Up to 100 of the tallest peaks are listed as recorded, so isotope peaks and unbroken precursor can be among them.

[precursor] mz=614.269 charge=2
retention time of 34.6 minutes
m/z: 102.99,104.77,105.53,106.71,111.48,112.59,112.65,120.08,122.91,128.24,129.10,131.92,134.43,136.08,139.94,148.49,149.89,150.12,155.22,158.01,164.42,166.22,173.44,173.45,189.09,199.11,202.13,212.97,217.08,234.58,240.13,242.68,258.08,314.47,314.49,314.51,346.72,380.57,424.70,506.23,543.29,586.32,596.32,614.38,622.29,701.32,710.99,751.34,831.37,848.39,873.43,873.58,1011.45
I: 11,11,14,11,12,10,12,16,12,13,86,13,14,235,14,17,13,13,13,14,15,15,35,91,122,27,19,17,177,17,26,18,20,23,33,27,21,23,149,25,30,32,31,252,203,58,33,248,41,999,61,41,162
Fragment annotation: y5 at 622.29 | y6 at 751.34 | y7 at 848.39 | y7^2+ at 424.70 | y8 at 1011.45 | y8^2+ at 506.23 | b2 at 217.08 | y7-17 at 831.37 | a2 at 189.09 | immonium F at 120.08 | immonium Y at 136.08
Putative IDs:
- SEYPENGERF 90%
Mods: none; Chemical formula: C53H74N14O20; Matched intensity: 65%; Bonds covered: 4 of 9; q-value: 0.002; Species: Homo sapiens; Neutral mass: 1226.523 Da; Residues whose order the peaks leave open: S1-E2, N6-F10

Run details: Species sampled: Homo sapiens. The peptides were analyzed without enzymatic digestion. MS/MS acquired on Orbitrap Fusion.